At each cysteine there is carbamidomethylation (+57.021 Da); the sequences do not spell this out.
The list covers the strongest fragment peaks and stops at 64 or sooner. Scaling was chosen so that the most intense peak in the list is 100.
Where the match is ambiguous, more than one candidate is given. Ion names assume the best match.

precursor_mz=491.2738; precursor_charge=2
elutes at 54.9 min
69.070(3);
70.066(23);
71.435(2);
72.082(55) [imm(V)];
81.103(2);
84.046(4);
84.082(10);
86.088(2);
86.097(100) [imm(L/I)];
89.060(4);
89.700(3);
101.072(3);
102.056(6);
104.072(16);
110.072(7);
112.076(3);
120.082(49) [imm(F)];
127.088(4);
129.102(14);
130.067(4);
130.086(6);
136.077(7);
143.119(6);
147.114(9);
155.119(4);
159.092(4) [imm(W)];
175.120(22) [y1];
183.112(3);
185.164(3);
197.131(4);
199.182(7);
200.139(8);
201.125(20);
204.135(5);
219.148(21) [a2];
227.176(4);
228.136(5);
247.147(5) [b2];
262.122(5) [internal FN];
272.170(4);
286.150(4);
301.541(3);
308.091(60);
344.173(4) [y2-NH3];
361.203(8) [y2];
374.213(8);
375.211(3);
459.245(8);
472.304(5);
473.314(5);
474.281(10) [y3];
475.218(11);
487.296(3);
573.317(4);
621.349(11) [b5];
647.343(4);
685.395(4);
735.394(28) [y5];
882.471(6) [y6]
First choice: VFNFLWR (prob. 0.98)
Molecular formula: C50H68N12O9
Calculated monoisotopic mass: 980.5232 Da
Explained intensity: 50%
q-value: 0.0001
Protein's organism: Homo sapiens
Precursor neutral mass: 980.533 Da
Order not shown by the fragments: N3-F4

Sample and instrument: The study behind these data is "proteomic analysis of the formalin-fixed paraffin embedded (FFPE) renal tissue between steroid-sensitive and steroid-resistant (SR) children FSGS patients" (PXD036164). The sample derives from Homo sapiens. Sample conditions: material: kidney biopsy, formalin-fixed paraffin-embedded; clinical group: focal segmental glomerulosclerosis (children). The protease here was trypsin. For these measurements the instrument was Q Exactive HF and fragmentation was done by HCD.